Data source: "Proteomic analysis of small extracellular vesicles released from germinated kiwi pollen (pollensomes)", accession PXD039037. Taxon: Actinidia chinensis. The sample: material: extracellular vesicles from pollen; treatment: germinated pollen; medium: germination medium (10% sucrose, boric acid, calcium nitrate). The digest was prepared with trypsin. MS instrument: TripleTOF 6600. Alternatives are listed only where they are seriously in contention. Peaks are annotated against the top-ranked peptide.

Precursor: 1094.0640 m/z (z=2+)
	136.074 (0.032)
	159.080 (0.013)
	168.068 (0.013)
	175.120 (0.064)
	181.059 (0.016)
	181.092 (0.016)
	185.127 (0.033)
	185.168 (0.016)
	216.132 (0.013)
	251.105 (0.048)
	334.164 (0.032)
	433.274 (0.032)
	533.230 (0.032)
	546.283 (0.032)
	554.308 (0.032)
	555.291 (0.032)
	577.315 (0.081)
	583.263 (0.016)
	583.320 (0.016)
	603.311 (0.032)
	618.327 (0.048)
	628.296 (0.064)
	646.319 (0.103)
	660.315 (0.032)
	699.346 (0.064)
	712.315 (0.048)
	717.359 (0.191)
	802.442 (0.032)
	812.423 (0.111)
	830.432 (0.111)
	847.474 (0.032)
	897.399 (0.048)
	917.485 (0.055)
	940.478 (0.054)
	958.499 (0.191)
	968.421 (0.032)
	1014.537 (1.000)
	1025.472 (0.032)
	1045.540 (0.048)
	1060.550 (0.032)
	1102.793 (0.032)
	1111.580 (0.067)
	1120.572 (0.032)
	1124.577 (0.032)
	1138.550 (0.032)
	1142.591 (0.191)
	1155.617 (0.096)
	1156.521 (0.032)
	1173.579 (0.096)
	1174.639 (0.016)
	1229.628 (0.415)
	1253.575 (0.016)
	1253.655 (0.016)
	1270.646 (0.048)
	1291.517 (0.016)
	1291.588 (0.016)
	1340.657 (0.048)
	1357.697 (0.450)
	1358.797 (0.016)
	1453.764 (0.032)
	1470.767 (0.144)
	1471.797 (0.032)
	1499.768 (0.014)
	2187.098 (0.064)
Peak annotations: 175.120 -> y1 +R | 577.315 -> y5 | 917.485 -> y9 | 1014.537 -> y10 +P | 1142.591 -> y11 +Q | 1229.628 -> y12 +S | 1357.697 -> y13 +Q | 1470.767 -> y14 +I | 533.230 -> b6 | 646.319 -> b7 +L | 717.359 -> b8 +A | 830.432 -> b9 +I | 958.499 -> b10 +Q | 1045.540 -> b11 +S | 1173.579 -> b12 +Q | 1270.646 -> b13 +P | 1124.577 -> y11-18 | 1340.657 -> y13-17 | 1453.764 -> y14-17 | 699.346 -> b8-18 | 812.423 -> b9-18 | 940.478 -> b10-18 | 618.327 -> a7 | 802.442 -> a9 | 185.127 -> int LA | 136.074 -> imm. Y
Peptide: GGGPTYLAIQSQPPGSVMGTLR
Estimated probability: 0.90
Modified residues: none
Elemental formula: C95H155N27O30S
Mass error: -0.9 ppm
From protein: phosphoenolpyruvate carboxylase (CEY00_Acc28561, A0A2R6PH86)
Protein's organism: Actinidia chinensis
Residues the ladder does not order: G1-Y6, P14-V17, M18-L21